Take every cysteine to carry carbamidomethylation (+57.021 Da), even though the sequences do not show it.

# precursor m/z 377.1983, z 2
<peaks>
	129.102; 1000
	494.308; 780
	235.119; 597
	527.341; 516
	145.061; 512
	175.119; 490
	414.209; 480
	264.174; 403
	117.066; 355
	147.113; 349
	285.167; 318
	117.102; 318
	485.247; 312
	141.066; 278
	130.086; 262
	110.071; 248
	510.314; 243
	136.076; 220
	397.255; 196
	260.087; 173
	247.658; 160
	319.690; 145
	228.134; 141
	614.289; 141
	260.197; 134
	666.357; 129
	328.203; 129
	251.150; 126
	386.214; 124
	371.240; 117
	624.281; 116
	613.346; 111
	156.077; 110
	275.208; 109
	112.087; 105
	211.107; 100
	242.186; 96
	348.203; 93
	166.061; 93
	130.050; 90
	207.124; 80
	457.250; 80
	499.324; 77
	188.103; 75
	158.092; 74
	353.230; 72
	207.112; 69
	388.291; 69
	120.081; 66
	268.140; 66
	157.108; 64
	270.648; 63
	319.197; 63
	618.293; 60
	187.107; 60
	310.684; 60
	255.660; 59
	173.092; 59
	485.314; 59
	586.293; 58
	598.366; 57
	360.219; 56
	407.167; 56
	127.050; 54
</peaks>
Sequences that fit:
  SGDPHLK (high)
Elemental formula: C32H52N10O11
Error: +0.5 ppm
Explained intensity: 38%
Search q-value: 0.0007
Neutral mass: 752.382 Da
Order taken from the database: none
Assignments:
<peaks>
	129.102; 1000 = y1-H2O
	494.308; 780 = y4
	235.119; 597 = none
	527.341; 516 = none
	145.061; 512 = b2
	175.119; 490 = none
	414.209; 480 = none
	264.174; 403 = none
	117.066; 355 = a2
	147.113; 349 = y1
	285.167; 318 = none
	117.102; 318 = none
	485.247; 312 = none
	141.066; 278 = none
	130.086; 262 = y1-NH3
	110.071; 248 = immonium H
	510.314; 243 = none
	136.076; 220 = none
	397.255; 196 = y3
	260.087; 173 = b3
	247.658; 160 = y4++
	319.690; 145 = none
	228.134; 141 = none
	614.289; 141 = none
	260.197; 134 = y2
	666.357; 129 = y6
	328.203; 129 = none
	251.150; 126 = none
	386.214; 124 = none
	371.240; 117 = none
	624.281; 116 = none
	613.346; 111 = none
	156.077; 110 = none
	275.208; 109 = none
	112.087; 105 = none
	211.107; 100 = none
	242.186; 96 = y2-H2O
	348.203; 93 = int(PHL)
	166.061; 93 = none
	130.050; 90 = none
	207.124; 80 = none
	457.250; 80 = none
	499.324; 77 = none
	188.103; 75 = none
	158.092; 74 = none
	353.230; 72 = none
	207.112; 69 = none
	388.291; 69 = none
	120.081; 66 = none
	268.140; 66 = none
	157.108; 64 = none
	270.648; 63 = none
	319.197; 63 = none
	618.293; 60 = none
	187.107; 60 = none
	310.684; 60 = none
	255.660; 59 = none
	173.092; 59 = none
	485.314; 59 = none
	586.293; 58 = none
	598.366; 57 = none
	360.219; 56 = none
	407.167; 56 = int(GDPH)
	127.050; 54 = b2-H2O
</peaks>

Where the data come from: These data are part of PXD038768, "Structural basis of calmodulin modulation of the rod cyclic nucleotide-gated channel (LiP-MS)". Derived from Bos taurus. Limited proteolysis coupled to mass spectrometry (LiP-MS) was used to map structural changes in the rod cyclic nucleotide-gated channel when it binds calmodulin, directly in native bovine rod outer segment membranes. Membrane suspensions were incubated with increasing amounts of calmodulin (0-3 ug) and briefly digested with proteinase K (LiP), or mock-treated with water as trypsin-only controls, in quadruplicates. Experimental condition: material: rod outer segment membranes. Cleavage enzyme: trypsin. Instrument used: Orbitrap Exploris 480. Fragmentation used: HCD.